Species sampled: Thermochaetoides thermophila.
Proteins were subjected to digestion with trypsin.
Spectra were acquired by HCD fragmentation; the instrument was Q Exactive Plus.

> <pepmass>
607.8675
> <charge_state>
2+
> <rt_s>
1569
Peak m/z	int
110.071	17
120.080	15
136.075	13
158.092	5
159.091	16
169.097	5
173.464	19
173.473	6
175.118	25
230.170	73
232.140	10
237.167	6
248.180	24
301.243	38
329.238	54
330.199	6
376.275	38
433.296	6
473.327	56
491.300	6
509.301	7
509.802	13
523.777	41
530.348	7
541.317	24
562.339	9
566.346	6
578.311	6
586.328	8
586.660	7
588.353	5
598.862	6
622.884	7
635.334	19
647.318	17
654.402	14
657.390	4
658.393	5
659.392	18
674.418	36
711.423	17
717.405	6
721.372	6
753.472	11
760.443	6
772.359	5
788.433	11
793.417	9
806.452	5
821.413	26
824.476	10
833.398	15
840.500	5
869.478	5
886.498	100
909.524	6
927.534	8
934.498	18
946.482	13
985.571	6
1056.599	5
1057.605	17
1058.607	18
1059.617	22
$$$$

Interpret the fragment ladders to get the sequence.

The precursor has m/z 607.8675 and charge 2+, which gives a neutral mass of 1213.720 Da.

y series from the C-terminal end, starting value H2O + H+ (19.018):
y1 175.118: +156.100 = R
y 674.418: +499.300 = a gap (residues unknown)
y 886.498: +212.080 = a mass that would fit D + P
Whole peptide (MH+) minus the last y ion: 328.23 = V with the terminal +229.16

The b series goes from the N-terminus, and its starting value is a proton (1.007):
b1 329.238: +328.231 = V with the terminal +229.16
b3 541.317: +212.079 = a mass that would fit D + P
b4 654.402: +113.085 = L/I
b5 753.472: +99.070 = V
b6 840.500: +87.028 = S
b7 927.534: +87.034 = S
Going from the last b ion to the whole peptide (MH+ minus water): 269.18 = a mass that would fit L/I + R

Given the precursor mass, the b ion at 927.534 and the y ion at 175.118 break bonds that are 113.08 apart: L/I

Partial sequence: [TMT6plex]-V(212.079 Da)LVSSLR. I and L are not distinguished.

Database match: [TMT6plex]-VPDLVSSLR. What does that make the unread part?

The gap of 212.079 is PD, calculated 212.080.
Peptide mass: 1213.723 Da (calculated).

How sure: 0.99
Peak assignments:
158.092  y(1)-17
175.118  y(1)
230.170  tag ion
301.243  a(1)
329.238  b(1)
541.317  b(3)
598.862  parent-18^2
654.402  b(4)
657.390  y(6)-17
674.418  y(6)
753.472  b(5)
840.500  b(6)
869.478  y(8)-17
886.498  y(8)
909.524  b(7)-18
927.534  b(7)